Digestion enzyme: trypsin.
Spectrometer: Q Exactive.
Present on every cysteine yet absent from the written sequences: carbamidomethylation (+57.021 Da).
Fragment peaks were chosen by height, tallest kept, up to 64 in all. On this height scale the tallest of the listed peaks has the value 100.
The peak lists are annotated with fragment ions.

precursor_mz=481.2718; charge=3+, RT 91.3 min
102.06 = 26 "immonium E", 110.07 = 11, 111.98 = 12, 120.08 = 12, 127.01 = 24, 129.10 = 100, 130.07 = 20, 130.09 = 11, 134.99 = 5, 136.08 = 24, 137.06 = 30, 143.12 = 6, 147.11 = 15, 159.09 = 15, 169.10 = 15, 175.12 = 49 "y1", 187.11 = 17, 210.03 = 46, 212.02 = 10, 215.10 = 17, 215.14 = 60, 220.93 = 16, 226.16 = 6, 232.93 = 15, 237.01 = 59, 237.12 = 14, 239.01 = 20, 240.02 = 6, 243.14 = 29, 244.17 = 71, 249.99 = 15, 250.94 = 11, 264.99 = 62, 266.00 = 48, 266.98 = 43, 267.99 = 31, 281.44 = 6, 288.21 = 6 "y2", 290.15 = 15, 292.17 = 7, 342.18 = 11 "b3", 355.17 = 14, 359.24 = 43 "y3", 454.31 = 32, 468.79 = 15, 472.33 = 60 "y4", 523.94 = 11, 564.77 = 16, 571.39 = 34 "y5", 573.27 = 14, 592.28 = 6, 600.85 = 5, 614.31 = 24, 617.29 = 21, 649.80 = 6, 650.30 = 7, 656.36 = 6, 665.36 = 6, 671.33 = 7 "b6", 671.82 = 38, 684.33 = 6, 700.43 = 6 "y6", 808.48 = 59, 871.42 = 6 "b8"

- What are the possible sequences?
  VNQLTDAEVLAIR
Reliability: secure

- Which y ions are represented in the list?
  y1, y2, y3, y4, y5 and y6.